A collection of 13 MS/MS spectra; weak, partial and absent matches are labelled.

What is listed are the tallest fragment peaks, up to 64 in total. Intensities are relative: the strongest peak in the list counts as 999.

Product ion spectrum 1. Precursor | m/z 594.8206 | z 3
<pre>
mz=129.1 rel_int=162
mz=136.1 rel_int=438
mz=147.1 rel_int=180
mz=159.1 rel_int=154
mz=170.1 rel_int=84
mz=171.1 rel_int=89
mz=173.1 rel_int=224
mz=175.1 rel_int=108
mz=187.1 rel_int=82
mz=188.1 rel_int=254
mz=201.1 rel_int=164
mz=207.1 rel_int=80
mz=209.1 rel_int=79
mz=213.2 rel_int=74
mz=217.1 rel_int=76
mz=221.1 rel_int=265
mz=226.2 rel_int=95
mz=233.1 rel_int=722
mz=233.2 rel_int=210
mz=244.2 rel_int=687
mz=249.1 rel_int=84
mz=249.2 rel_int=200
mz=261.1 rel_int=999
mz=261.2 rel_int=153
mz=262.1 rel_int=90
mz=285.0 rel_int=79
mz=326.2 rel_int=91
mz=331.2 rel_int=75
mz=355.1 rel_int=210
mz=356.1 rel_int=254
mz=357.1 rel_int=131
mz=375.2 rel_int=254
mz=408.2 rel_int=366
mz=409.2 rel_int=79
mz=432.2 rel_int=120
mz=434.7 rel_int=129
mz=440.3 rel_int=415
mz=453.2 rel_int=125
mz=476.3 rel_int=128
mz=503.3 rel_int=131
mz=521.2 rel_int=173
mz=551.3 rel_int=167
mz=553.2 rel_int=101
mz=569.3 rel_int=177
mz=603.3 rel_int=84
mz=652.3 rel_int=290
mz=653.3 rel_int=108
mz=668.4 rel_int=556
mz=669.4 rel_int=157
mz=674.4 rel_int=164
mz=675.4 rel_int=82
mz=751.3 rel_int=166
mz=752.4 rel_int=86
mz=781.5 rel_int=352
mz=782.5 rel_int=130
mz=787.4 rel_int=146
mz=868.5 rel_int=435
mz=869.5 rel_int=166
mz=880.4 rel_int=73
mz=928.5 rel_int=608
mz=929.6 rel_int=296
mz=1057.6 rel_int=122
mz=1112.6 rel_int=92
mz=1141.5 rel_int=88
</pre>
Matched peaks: -
Best match: no peptide assigned

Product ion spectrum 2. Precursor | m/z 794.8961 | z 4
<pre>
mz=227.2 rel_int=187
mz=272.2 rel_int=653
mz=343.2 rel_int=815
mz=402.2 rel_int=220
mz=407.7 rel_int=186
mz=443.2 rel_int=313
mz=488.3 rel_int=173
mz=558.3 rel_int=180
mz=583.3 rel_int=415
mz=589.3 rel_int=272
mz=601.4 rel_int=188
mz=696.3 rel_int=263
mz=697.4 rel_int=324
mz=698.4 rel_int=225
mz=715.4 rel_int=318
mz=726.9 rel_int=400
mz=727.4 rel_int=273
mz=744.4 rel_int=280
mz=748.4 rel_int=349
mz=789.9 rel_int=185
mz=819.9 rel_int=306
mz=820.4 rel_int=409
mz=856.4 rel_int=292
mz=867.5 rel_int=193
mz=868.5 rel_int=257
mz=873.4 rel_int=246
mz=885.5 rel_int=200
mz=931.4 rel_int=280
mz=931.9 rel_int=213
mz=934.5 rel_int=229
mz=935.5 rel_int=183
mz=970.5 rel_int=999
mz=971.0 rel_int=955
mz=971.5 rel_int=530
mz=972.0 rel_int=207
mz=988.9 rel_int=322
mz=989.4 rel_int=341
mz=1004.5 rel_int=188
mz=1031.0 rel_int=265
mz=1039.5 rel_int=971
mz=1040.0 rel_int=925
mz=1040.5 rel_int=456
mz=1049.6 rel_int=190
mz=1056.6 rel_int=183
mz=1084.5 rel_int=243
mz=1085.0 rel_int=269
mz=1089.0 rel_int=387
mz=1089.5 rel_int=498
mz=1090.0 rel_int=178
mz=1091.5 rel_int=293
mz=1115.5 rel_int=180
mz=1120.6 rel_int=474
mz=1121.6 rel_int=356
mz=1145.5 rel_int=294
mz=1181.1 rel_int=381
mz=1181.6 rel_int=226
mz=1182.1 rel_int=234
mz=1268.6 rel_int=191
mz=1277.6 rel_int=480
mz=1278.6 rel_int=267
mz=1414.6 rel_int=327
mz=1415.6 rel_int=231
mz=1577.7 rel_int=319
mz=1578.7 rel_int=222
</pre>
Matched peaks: -
Best match: none found

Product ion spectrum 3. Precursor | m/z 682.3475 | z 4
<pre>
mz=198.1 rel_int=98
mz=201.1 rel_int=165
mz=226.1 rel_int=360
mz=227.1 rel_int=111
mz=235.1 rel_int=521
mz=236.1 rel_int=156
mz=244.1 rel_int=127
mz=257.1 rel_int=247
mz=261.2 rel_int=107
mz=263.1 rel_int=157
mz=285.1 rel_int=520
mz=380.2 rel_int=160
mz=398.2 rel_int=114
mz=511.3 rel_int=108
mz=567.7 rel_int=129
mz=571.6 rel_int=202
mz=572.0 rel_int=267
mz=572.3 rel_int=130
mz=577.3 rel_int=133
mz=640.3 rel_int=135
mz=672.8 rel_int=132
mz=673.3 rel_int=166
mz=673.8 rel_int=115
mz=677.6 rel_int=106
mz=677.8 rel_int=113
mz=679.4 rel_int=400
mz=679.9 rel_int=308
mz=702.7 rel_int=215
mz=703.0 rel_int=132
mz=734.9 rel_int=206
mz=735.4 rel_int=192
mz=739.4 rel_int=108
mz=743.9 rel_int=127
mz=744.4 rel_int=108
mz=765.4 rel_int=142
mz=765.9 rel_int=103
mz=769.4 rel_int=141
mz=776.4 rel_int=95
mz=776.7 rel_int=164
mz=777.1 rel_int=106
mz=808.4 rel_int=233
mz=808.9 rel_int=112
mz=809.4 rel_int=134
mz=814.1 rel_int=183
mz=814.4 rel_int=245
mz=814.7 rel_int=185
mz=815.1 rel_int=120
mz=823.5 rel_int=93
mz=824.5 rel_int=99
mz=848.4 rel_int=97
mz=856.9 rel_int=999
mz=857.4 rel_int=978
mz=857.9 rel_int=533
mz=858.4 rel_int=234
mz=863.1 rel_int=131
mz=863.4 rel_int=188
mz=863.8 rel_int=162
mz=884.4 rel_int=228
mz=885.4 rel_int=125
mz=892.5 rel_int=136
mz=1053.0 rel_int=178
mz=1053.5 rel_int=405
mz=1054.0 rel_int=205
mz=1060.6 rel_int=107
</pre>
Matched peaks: -
Best match: no confident match

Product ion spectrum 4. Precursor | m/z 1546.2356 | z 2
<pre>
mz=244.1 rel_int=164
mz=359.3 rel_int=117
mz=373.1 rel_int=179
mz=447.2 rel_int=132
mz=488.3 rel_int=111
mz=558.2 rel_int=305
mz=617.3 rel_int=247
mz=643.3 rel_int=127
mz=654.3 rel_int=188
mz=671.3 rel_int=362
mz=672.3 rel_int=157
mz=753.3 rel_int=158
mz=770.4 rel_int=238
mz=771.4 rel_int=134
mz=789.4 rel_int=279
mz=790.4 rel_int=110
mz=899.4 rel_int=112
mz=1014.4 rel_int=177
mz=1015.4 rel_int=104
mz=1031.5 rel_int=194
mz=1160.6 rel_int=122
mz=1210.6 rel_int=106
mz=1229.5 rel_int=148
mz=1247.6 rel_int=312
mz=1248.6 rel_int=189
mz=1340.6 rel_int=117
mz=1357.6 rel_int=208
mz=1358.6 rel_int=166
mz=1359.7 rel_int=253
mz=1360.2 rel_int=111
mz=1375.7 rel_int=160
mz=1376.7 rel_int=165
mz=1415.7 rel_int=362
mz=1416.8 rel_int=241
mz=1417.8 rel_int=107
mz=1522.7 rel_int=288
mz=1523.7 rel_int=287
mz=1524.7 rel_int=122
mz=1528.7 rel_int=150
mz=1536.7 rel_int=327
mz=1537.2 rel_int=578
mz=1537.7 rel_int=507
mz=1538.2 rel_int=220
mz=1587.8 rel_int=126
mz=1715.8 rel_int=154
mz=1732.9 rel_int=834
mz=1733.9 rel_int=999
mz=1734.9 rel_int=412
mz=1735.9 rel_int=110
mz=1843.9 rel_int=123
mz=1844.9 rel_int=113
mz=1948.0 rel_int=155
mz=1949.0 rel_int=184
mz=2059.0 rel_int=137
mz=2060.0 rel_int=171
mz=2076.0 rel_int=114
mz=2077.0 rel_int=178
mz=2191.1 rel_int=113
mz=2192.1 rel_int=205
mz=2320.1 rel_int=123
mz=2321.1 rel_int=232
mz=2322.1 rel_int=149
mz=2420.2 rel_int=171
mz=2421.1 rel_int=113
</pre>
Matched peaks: -
Best match: unidentified

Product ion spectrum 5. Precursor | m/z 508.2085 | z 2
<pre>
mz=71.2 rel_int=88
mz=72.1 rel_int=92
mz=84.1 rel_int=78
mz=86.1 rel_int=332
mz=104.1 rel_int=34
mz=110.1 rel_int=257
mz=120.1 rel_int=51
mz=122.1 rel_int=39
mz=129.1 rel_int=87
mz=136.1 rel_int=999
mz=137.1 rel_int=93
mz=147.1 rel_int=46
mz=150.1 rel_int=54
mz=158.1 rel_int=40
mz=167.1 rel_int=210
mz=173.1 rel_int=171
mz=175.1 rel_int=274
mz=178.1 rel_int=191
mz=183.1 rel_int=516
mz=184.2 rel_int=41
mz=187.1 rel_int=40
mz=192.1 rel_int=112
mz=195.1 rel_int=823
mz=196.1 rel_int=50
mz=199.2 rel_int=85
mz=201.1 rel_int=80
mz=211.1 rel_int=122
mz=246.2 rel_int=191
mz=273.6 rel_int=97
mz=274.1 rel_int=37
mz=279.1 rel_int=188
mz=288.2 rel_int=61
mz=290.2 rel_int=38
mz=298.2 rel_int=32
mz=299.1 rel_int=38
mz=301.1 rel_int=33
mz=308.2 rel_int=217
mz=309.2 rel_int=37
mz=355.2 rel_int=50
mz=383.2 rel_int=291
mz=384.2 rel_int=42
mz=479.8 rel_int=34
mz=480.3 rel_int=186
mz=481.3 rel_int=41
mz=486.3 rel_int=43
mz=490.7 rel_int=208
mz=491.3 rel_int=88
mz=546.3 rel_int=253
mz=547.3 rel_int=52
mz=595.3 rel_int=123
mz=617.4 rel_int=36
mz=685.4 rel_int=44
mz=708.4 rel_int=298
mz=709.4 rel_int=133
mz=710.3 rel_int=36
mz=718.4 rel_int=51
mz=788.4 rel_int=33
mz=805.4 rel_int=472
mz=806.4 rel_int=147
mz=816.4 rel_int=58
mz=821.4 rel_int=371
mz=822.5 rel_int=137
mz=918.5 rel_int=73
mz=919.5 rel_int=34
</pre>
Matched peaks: y1+ +K 147.1, y5+ 708.4, y6+ +L 821.4, b2+ +HG 195.1, b3+ +L 308.2, y1-H2O+ 129.1, b3-H2O+ 290.2, a2+ 167.1, imm. L/I 86.1, y5+ 13C 709.4, y6+ 13C 822.5
Best match: HGLSAC(cam)Y(ph)K - 65% or HGLS(ph)AC(cam)YK - 10%

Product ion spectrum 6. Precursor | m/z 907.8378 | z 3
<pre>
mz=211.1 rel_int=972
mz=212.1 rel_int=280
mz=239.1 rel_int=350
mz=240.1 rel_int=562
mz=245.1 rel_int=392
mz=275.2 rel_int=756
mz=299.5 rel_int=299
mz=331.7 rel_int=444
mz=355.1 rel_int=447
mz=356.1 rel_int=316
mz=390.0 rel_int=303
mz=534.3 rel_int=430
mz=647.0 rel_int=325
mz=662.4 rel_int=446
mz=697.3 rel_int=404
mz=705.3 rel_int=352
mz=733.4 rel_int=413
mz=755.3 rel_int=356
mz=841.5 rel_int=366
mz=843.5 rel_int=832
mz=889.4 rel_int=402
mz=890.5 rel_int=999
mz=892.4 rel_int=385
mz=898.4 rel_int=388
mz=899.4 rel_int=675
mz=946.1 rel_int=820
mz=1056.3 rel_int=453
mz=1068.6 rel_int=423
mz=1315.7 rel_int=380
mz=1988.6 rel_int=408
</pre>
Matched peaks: -
Best match: no confident match

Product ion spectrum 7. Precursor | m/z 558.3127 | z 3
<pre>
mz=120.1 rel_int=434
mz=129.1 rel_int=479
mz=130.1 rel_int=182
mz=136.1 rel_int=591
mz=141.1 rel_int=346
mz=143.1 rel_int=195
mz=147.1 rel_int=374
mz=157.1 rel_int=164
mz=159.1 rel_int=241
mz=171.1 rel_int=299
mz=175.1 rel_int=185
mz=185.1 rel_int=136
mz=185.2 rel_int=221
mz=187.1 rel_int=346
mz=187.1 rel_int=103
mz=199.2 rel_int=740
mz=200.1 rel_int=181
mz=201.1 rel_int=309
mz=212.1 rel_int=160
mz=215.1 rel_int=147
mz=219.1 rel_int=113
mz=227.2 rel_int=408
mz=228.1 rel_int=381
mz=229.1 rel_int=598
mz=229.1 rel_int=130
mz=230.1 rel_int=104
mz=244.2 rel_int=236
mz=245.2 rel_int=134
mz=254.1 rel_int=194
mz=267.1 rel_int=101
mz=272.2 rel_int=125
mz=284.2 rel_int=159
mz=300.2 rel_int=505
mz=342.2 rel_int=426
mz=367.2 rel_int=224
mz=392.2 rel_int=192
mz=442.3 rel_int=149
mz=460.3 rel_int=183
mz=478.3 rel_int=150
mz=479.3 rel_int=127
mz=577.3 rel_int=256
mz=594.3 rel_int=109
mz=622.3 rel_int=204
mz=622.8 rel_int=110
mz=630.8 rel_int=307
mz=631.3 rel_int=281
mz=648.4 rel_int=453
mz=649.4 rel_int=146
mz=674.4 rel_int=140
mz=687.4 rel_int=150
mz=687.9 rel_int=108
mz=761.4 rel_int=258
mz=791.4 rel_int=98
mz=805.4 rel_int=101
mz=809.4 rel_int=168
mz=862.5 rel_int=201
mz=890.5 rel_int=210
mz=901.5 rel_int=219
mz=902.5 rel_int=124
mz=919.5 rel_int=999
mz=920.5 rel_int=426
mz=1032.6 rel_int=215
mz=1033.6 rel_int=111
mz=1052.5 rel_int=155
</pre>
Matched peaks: y1+ +K 147.1, y3+ +QS(ph) 442.3, y5++ +KL 342.2, y7+ +HV 919.5, y7++ 460.3, y8+ +L 1032.6, y10++ +VK 630.8, y11++ +L 687.4, b2+ +(ac)-EG 229.1, b3+ +A 300.2, b8+ 890.5, y1-H2O+ 129.1, b6-H2O+ 622.3, a2+ 201.1, a3+ 272.2, y7+ 13C 920.5, y8+ 13C 1033.6
Best match: (ac)-EGALVKLHVKLQS(ph)K isolated at M+1 - 99%

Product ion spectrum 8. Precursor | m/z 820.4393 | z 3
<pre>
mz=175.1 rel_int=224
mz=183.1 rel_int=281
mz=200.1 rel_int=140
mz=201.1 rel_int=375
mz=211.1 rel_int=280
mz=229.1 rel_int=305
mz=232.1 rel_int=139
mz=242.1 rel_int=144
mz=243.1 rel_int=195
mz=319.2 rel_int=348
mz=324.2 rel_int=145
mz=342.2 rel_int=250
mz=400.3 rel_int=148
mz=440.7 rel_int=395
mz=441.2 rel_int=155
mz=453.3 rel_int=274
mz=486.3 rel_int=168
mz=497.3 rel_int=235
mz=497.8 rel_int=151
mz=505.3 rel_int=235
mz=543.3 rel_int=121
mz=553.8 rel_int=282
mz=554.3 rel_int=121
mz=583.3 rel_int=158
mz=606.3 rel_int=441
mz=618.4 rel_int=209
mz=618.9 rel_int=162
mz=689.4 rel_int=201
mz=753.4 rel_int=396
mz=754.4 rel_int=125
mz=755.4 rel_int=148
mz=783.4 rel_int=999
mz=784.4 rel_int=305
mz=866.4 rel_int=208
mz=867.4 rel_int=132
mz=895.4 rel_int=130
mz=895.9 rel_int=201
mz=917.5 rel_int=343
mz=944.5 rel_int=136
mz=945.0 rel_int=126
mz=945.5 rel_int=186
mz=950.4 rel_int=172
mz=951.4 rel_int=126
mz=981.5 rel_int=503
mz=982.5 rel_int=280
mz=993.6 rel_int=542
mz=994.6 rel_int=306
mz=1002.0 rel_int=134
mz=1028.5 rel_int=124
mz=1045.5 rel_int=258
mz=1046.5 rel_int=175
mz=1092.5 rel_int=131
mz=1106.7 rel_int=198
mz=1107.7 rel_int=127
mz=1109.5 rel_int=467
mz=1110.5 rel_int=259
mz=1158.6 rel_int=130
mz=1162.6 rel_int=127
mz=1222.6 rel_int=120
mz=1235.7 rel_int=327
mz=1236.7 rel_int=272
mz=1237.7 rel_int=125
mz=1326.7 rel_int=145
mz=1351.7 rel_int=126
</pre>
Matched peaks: -
Best match: unidentified

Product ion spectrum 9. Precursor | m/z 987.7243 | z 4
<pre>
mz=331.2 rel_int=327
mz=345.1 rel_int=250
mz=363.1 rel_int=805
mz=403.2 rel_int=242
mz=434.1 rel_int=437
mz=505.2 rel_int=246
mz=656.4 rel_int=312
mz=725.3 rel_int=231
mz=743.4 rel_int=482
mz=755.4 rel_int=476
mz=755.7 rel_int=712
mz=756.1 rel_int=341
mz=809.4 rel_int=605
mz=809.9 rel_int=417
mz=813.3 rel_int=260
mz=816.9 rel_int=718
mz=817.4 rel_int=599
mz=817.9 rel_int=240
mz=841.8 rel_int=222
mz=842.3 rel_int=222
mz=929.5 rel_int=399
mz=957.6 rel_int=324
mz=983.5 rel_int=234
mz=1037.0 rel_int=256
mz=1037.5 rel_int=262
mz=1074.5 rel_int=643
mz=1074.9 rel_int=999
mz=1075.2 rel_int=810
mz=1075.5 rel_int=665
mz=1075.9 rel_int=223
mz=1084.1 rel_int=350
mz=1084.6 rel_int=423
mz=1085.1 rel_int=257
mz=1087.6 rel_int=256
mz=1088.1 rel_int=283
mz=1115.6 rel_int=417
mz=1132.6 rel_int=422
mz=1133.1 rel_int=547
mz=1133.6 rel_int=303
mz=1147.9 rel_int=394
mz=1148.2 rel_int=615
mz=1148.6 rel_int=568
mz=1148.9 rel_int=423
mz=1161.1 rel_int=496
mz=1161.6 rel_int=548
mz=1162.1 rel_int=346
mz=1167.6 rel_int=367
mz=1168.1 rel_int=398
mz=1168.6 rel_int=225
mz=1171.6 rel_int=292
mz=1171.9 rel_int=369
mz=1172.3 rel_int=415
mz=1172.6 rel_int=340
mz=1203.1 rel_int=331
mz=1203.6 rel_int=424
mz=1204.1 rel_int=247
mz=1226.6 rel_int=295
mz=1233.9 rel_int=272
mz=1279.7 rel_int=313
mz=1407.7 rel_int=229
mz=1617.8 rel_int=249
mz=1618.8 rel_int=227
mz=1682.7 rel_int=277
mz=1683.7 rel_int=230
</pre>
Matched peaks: -
Best match: no peptide assigned

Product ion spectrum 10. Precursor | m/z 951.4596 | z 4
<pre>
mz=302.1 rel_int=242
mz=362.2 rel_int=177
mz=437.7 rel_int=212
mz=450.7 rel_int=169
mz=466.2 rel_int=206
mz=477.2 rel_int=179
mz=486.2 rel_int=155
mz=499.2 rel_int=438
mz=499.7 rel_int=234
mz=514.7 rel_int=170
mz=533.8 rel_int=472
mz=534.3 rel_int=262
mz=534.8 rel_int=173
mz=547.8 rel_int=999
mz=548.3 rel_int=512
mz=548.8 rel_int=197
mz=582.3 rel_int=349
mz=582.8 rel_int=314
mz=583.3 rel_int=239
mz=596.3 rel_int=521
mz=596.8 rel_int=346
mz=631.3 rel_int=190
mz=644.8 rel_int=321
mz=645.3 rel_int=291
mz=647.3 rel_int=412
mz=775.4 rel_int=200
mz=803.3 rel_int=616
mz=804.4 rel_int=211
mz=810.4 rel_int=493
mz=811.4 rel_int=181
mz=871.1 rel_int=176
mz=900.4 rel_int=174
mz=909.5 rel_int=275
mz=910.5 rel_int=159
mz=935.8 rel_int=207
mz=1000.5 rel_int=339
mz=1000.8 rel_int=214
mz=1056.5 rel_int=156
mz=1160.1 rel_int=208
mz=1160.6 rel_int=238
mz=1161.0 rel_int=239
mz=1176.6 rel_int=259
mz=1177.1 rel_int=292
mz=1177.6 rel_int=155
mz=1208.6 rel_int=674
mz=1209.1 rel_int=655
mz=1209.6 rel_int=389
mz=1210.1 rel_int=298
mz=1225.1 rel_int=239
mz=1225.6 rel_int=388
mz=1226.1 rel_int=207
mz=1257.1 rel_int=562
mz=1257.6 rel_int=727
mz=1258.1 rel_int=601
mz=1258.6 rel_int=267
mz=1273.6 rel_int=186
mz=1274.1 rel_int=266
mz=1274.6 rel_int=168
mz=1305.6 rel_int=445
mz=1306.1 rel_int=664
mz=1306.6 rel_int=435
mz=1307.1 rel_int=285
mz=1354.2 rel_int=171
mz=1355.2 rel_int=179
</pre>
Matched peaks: -
Best match: not identified

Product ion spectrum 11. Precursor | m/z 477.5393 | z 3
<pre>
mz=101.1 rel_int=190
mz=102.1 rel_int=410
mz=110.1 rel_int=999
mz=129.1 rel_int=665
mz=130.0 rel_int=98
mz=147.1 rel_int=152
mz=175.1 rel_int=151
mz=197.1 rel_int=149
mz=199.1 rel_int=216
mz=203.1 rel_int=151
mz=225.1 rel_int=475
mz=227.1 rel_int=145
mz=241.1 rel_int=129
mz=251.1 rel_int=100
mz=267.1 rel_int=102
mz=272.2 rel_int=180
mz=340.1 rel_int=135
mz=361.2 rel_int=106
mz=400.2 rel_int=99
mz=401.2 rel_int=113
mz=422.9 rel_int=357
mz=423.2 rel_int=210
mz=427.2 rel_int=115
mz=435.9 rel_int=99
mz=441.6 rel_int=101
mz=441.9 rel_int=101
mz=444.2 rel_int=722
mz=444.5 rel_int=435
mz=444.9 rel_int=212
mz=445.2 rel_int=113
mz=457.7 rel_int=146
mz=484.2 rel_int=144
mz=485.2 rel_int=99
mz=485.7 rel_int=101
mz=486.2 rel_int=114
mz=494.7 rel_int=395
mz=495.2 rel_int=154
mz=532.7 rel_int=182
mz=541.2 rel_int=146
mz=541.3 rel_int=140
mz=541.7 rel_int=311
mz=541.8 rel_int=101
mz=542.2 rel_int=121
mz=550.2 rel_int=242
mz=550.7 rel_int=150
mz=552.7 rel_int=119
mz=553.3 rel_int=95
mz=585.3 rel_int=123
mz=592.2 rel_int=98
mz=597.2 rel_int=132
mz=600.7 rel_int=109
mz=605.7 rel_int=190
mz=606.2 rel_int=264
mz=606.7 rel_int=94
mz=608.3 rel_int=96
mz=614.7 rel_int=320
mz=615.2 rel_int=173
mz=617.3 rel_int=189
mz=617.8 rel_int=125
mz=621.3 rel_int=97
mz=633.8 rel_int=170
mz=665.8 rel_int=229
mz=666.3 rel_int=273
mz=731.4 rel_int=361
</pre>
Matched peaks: -
Best match: unknown

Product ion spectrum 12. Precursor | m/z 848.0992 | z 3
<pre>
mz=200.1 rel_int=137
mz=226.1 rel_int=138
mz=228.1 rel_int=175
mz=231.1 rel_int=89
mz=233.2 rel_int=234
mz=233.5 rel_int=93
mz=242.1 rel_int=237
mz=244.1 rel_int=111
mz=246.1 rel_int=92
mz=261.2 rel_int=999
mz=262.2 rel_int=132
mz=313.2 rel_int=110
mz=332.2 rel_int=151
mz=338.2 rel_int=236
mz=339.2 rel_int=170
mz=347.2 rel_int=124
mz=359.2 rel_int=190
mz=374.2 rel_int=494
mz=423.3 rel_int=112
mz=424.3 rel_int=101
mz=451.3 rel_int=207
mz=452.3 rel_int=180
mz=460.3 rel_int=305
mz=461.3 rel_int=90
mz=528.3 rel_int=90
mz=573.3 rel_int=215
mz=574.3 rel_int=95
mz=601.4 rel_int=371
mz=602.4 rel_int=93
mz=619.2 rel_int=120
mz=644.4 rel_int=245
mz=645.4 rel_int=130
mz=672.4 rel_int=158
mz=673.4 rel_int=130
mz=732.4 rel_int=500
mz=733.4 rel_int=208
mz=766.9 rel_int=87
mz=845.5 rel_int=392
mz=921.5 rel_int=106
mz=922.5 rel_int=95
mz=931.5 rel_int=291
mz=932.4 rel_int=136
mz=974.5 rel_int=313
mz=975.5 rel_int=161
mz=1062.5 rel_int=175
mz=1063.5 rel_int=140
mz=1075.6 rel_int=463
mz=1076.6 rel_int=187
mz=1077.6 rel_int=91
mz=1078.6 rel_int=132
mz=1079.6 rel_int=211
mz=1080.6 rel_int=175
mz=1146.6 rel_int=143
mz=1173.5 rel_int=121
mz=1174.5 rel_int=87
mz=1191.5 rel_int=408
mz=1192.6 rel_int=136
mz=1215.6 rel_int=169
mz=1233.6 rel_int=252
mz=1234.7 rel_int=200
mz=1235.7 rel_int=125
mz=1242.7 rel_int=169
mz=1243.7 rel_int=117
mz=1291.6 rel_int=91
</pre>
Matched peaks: -
Best match: unknown

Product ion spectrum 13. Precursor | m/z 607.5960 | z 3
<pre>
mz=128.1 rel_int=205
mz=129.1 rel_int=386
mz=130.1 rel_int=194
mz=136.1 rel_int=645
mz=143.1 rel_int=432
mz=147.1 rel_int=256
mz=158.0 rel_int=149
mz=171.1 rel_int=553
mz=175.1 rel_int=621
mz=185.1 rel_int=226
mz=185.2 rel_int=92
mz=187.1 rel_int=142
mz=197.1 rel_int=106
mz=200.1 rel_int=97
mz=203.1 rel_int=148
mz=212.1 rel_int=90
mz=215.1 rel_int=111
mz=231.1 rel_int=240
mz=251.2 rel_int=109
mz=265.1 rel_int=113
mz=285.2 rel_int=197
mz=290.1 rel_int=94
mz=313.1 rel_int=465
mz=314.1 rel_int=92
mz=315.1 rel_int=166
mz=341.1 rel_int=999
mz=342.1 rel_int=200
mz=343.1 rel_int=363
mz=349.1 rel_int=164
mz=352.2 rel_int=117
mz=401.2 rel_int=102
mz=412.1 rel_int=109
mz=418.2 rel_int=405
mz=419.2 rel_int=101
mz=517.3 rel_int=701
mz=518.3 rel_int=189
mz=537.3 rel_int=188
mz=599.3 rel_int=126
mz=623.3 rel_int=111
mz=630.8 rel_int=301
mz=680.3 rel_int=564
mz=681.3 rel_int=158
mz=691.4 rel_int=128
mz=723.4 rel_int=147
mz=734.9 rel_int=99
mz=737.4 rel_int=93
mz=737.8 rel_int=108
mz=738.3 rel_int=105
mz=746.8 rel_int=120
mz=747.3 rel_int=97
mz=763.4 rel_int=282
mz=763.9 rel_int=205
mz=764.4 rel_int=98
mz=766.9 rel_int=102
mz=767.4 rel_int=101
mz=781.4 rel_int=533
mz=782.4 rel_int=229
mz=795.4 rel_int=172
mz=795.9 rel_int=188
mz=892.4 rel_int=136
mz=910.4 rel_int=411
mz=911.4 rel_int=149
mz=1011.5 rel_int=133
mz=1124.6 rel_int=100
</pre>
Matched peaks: y1+ +R 175.1, y2+ +S(ph) 342.1, y5++ +HFA 349.1, y11++ 738.3, y12++ +D 795.9, b2+ +DD 231.1, b7+ 910.4, b8+ +T 1011.5, b9+ +I 1124.6, y5-H3PO4+ 599.3, b12-H3PO4++ 691.4, b13-H3PO4+++ 517.3, a2+ 203.1, y1-NH3+ or y3-H3PO4++ 158.0, b9-H3PO4+++ or b6-H3PO4++ 343.1
Best match: DDDS(ph)LRKTIHFAS(ph)R - 90% or DDDSLRKT(ph)IHFAS(ph)R - 10%

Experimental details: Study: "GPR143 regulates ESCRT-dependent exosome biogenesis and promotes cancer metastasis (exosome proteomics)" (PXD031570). The material is from Homo sapiens. Data were collected on Q Exactive. The fragment scans are low resolution (about ±0.5 m/z).